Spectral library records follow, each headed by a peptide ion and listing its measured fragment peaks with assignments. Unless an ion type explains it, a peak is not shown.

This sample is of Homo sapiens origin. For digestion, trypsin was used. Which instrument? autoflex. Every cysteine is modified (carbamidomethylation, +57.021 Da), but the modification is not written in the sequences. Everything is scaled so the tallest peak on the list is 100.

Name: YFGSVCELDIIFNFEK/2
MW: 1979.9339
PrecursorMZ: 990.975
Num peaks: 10
276.154 100 y2
368.163 49 b3
537.263 58 y4
684.328 64 y5
705.349 53 y11-H2O++
797.409 51 y6
835.914 50 y14++
1025.521 71 y8
1138.608 84 y9
1297.606 70 b11
Posterior probability: 99%

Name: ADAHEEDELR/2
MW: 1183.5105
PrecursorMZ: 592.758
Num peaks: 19
187.069 5 b2
288.200 13 y2
367.172 10 a4
395.167 28 b4
417.243 7 y3
464.211 65 y7++
496.215 5 a5
499.727 34 y8++
515.245 4 y4-NH3
524.207 13 b5
532.267 11 y4
548.230 4 y9-H2O++
557.239 14 y9++
583.755 28 parent-H2O++
661.314 37 y5
768.277 14 b7
790.354 100 y6
897.321 28 b8
927.428 11 y7
Posterior probability: 99%

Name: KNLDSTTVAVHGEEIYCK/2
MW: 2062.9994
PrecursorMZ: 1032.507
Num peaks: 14
470.204 50 y3
558.281 100 b5
659.327 38 b6
741.366 47 b14++
789.384 44 b15-NH3++
797.909 41 b15++
841.378 6 y6
859.458 23 b8
959.452 59 b17++
968.460 43 y17++
1023.491 68 parent-H2O++
1029.566 40 b10
1035.453 46 y8
1134.532 32 y9
Posterior probability: 99%

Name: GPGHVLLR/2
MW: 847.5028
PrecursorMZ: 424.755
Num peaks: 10
326.242 10 VLL internal
349.159 8 b4
401.285 39 y3
407.238 10 GHVL internal
500.357 87 y4
620.394 6 y5-NH3
637.407 29 y5
677.404 6 y6-NH3
694.433 100 y6
791.490 7 y7
Posterior probability: 99%